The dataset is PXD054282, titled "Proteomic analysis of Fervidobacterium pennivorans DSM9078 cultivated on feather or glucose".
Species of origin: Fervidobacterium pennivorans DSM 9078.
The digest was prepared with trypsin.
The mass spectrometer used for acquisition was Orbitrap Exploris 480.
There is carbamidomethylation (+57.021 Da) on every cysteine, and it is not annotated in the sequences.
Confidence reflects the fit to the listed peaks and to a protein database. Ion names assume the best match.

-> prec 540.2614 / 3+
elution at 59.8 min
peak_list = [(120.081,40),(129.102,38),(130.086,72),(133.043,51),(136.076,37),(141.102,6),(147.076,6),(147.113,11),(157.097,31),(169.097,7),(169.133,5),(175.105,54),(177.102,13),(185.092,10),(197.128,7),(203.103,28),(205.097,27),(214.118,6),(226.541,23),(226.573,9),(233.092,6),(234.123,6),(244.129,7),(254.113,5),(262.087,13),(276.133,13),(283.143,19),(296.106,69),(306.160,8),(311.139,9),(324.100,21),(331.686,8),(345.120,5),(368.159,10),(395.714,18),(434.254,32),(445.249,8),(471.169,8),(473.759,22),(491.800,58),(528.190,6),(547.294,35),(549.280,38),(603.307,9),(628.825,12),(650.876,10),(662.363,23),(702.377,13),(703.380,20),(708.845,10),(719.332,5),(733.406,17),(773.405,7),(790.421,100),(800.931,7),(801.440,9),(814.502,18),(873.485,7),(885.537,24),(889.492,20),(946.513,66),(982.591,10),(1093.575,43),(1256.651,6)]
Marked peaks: 306.160 is y(2) +MR; 434.254 is y(3) +K; 549.280 is y(4) +D; 662.363 is y(5) +I; 331.686 is y(5)²⁺; 733.406 is y(6) +A; 790.421 is y(7) +G; 395.714 is y(7)²⁺; 889.492 is y(8) +V; 445.249 is y(8)²⁺; 946.513 is y(9) +G; 473.759 is y(9)²⁺; 1093.575 is y(10) +F; 547.294 is y(10)²⁺; 1256.651 is y(11) +Y; 628.825 is y(11)²⁺; 708.845 is y(12)²⁺ +C; 203.103 is b(2) +TT; 773.405 is y(7)-NH3; 185.092 is b(2)-H2O; 345.120 is b(3)-H2O; 175.105 is a(2); 129.102 is GV-CO internal; 157.097 is GV internal; 177.102 is FG-CO internal; 205.097 is FG internal; 214.118 is GVG internal; 244.129 is DK internal; 262.087 is TC internal; 283.143 is YF-CO internal; 296.106 is CY-CO internal; 311.139 is YF internal; 324.100 is CY internal; 368.159 is YFG internal; 471.169 is CYF internal; 528.190 is CYFG internal; 120.081 is immonium F; 133.043 is immonium C(cam); 136.076 is immonium Y
Best hit: TTCYFGVGAIDKMR
Est. probability: 99%
Formula: C70H111N19O21S2
Mass error: -1.2 ppm
Protein: Alcohol dehydrogenase, class IV (Ferpe_1767, H9UE77)
Taxon: Fervidobacterium pennivorans
Neutral mass: 1617.762 Da